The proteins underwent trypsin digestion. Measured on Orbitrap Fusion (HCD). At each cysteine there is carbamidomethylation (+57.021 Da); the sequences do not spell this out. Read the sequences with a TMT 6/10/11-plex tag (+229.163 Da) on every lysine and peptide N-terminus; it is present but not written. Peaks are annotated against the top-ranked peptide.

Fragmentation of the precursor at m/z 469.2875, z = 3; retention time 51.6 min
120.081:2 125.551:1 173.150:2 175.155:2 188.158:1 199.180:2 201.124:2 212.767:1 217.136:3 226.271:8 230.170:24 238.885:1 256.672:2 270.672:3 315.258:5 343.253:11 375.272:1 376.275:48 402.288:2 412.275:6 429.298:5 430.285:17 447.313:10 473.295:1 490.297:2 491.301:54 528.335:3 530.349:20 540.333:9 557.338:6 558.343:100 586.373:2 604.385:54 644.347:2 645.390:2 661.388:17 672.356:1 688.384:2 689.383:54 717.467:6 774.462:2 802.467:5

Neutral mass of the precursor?
1404.841 Da, from (m/z − 1.00728) × 3.

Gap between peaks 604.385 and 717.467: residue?
Observed 113.082, residue mass 113.084, matched to leucine or isoleucine (L/I).

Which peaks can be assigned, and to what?
- y1 +K, 376.275
- y2 +D, 491.301
- y3 +L, 604.385
- y4 +I, 717.467
- b1 +L, 343.253
- b2 +S, 430.285
- b3 +Q, 558.343
- b4 +M, 689.383
- b5 +I, 802.467
- y2-H2O, 473.295
- y3-H2O, 586.373
- b2-H2O, 412.275
- b3-H2O, 540.333
- b4-NH3, 672.356
- a1, 315.258
- a2, 402.288
- a3, 530.349
- a4, 661.388
- intact tag, 230.170

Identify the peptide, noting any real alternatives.
#1 LSQMILDK (0.99)

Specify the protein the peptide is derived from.
26S proteasome non-ATPase regulatory subunit 11 (PSMD11, O00231), residues 365 to 372.

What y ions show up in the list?
y1, y2, y3 and y4.

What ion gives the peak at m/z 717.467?
At m/z 717.467: y4, corresponding to the last 4 residues (ILDK), charge 1+.